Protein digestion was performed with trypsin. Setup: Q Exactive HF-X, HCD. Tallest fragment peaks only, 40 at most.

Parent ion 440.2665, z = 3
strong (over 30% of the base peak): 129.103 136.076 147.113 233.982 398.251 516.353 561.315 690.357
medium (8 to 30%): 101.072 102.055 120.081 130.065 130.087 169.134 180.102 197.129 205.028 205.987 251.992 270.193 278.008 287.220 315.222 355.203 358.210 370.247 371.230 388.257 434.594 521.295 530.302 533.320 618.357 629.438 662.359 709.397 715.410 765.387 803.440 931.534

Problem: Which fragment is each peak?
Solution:
- y1 +K, 147.11
- y3 +QI, 388.26
- y4 +K, 516.35
- y5 +I, 629.44
- y5 2+, 315.22
- b2 +RI, 270.19
- b3 +Q, 398.25
- b4 +Y, 561.32
- b5 +E, 690.36
- b6 +I, 803.44
- b7 +K, 931.53
- b8 2+ +Q, 530.30
- y1-H2O, 129.10
- y1-NH3, 130.09
- y3-H2O, 370.25
- y3-NH3, 371.23
- b8-H2O 2+, 521.30
- a4, 533.32
- a5, 662.36
- precursor-NH3 3+, 434.59
- immonium Q, 101.07
- immonium E, 102.06
- immonium Y, 136.08

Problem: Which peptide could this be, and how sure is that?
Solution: RIQYEIKQIK - near certain

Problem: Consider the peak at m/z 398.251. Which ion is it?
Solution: m/z 398.251: b3, the first 3 residues (RIQ), charge 1+.

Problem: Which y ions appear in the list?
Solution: y1, y3, y4 and y5.